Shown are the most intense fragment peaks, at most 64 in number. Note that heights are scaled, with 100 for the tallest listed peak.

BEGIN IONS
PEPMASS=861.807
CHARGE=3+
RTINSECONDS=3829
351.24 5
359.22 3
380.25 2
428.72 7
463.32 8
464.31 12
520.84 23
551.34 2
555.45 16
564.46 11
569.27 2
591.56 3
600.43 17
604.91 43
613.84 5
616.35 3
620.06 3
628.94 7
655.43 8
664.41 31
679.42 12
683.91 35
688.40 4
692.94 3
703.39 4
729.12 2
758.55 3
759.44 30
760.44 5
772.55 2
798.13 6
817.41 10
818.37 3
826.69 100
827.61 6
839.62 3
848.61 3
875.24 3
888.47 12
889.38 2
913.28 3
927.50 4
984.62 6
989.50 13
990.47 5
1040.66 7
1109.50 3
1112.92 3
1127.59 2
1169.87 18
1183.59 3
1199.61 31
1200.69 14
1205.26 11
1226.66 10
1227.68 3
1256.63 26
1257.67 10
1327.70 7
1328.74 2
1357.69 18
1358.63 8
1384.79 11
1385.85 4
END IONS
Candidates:
  [+304.2071]-SAPQAPALSVTGPITANSEQIAR: 0.99
Chemical formula: C105[13C]7H188N30[15N]2O37
Cleavages seen: 17 of 22
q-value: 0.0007
Source protein: TOM1-like protein 2 (TOM1L2, Q6ZVM7)
Position in protein: 201-223
Protein's organism: Homo sapiens
Precursor neutral mass: 2582.399 Da
Order not fixed by the main ion series: S1-A2, P3-Q4, P6-A7, P13-I14, E19-Q20
Matched peaks:
mz,ion
359.22,y3
463.32,b2
464.31,b7 2+
520.84,b8 2+
564.46,b9 2+
600.43,y11 2+
616.35,y5
628.94,y12 2+
655.43,b11-H2O 2+
664.41,b11 2+
679.42,y13 2+
683.91,b12-H2O 2+
688.40,b4
692.94,b12 2+
703.39,y6
729.12,y14 2+
759.44,b5
760.44,b5 isotope
772.55,y15 2+
798.13,b14 2+
817.41,y7
818.37,y7 isotope
848.61,b15 2+
888.47,y8
889.38,y8 isotope
927.50,b7
984.62,b18 2+
989.50,y9
990.47,y9 isotope
1040.66,b8
1127.59,b9
1169.87,b21 2+
1199.61,y11
1200.69,y11 isotope
1205.26,b22 2+
1226.66,b10
1227.68,b10 isotope
1256.63,y12
1257.67,y12 isotope
1327.70,b11
1328.74,b11 isotope
1357.69,y13
1358.63,y13 isotope
1384.79,b12
1385.85,b12 isotope

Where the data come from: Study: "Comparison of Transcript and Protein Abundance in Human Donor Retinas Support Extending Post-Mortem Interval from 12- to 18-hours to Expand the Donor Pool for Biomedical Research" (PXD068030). Organism(s): Homo sapiens. Proteolysis was carried out with trypsin. The instrument was Orbitrap Eclipse, and the fragmentation method was CID. Expect fragment mass errors of up to 0.5 m/z.